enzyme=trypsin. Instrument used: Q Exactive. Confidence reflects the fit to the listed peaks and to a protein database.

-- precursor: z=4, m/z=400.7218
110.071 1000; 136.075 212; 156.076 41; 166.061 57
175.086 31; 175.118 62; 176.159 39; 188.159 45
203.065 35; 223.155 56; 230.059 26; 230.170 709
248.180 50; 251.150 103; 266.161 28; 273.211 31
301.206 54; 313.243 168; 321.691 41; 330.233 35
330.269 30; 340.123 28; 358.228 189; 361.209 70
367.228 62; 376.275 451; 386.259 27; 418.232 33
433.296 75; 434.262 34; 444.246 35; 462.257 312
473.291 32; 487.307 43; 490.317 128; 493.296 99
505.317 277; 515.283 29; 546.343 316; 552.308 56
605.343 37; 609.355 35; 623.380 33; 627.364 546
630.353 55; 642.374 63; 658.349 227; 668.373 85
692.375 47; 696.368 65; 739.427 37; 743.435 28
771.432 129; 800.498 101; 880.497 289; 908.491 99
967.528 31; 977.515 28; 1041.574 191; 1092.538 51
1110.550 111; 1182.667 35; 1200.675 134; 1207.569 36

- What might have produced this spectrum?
  1) (+229.16)-AGYHLHSDNK(+229.16) 0.99

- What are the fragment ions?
  110.071 [H immonium], 230.170 [cleaved tag], 376.275 [y1], 880.497 [a6], 658.349 [b4], 136.075 [Y immonium], 358.228 [b2], 771.432 [b5], 490.317 [y2], 1110.550 [b8], 908.491 [b6], 493.296 [a3], 630.353 [a4], 301.206 [b1], 1092.538 [b8-18], 692.375 [y4], 605.343 [y3], 1207.569 [b9-17], 330.233 [a2], 473.291 [y2-17], 273.211 [a1], 743.435 [a5], 977.515 [b7-18], 340.123 [internal HSD]

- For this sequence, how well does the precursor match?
  Taking 400.7215 as the calculated m/z, the error equals +0.6 ppm.

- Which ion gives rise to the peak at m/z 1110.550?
  The ion b8 accounts for m/z 1110.550: the first 8 residues (AGYHLHSD), charge 1+.